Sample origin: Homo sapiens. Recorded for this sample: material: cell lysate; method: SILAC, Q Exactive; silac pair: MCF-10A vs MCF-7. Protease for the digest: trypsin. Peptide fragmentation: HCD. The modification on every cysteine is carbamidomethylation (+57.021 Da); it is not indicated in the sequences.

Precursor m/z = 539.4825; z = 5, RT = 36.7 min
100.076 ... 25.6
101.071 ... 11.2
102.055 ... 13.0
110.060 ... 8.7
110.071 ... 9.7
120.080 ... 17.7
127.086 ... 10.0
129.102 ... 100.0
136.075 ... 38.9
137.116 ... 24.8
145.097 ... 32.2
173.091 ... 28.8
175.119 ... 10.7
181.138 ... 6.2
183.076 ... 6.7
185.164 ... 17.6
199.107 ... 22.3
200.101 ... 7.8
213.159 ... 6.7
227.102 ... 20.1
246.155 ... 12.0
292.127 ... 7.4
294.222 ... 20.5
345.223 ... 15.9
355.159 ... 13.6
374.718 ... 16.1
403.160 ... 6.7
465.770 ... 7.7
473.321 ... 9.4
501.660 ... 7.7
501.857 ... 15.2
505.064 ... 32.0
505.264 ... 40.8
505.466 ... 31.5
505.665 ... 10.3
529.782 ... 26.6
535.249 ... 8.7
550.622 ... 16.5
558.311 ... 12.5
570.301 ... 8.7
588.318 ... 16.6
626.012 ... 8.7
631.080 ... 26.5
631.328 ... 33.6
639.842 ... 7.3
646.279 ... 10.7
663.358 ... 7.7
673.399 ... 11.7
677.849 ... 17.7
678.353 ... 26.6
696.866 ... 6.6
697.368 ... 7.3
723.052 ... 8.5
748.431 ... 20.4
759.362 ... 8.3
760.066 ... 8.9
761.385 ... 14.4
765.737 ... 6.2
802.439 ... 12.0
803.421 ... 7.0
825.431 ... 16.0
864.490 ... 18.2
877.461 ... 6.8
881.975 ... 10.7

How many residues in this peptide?
The peptide has 23 residues.

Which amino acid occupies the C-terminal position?
R (arginine).

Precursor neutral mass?
2692.376 Da, calculated as (m/z − 1.00728) × 5.

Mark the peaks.
175.119 y1 | 246.155 y2 | 345.223 y3 | 473.321 y4 | 673.399 y6 | 802.439 y7 | 465.770 y8++ | 558.311 y10++ | 639.842 y11++ | 696.866 y12++ | 761.385 y13++ | 825.431 y14++ | 550.622 y14+++ | 881.975 y15++ | 588.318 y15+++ | 626.012 y16+++ | 723.052 y18+++ | 765.737 y19+++ | 505.064 y21^5 | 173.091 b2 | 145.097 a2 | 355.159 int. PEQ | 535.249 int. KENY | 646.279 int. PEQYQ | 759.362 int. PEQYQI | 101.071 imm. Q | 102.055 imm. E | 136.075 imm. Y | 505.264 y21^5 isotope | 505.466 y21^5 2nd isotope | 505.665 y21^5 3rd isotope | 697.368 y12++ isotope

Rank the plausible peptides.
ATPEQYQILKENYGQKEAEKVAR
Assignment confidence: 0.99